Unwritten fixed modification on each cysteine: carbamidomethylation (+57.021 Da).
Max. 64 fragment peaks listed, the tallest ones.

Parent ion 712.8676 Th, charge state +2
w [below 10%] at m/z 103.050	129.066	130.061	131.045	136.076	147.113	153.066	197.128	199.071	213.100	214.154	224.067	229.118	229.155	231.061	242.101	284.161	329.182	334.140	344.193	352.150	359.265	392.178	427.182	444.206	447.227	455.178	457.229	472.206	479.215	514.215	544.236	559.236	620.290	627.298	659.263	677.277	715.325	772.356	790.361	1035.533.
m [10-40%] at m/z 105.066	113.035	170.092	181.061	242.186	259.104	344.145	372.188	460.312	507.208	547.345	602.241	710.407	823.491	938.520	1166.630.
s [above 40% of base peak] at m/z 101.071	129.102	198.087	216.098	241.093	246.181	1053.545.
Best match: [Carbamyl]-SQIDDLYSTIKV
P(correct): 0.99
Mods: carbamylation on the N-terminus; Formula: C62H101N15O23; Matched intensity: 60%; Bonds covered: 10 of 11; From protein: Long-chain-fatty-acid--CoA ligase 1 (ACSL1, P33121); Location: 687-698; Precursor neutral mass: 1423.721 Da; Residues the ladder does not order: K11-V12
Ion assignments: y2 at 246.18, y3 at 359.27, y4 at 460.31, y5 at 547.35, y6 at 710.41, y7 at 823.49, y8 at 938.52, y9 at 1053.55, y10 at 1166.63, b1 at 131.05, b2 at 259.10, b3 at 372.19, b5 at 602.24, b6 at 715.33, y2-17 at 229.16, y9-18 at 1035.53, b2-18 at 241.09, a1 at 103.05, a3 at 344.19, int(ID) at 229.12, int(DD) at 231.06, int(IK) at 242.19, int(YST-18) at 334.14, int(IDD) at 344.15, int(YST) at 352.15, int(DLY) at 392.18, int(IDDL) at 457.23, int(QIDD) at 472.21, int(DLYS) at 479.22, int(DDLY) at 507.21, imm(Q) at 101.07, imm(Y) at 136.08

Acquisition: Taxon: Homo sapiens. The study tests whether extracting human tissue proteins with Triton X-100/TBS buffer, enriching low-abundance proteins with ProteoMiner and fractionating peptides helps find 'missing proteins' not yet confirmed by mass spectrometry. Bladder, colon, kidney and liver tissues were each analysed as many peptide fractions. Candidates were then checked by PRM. Recorded for this sample: material: liver tissue; method: LC-MS/MS, Q Exactive HF. Fragmentation by HCD.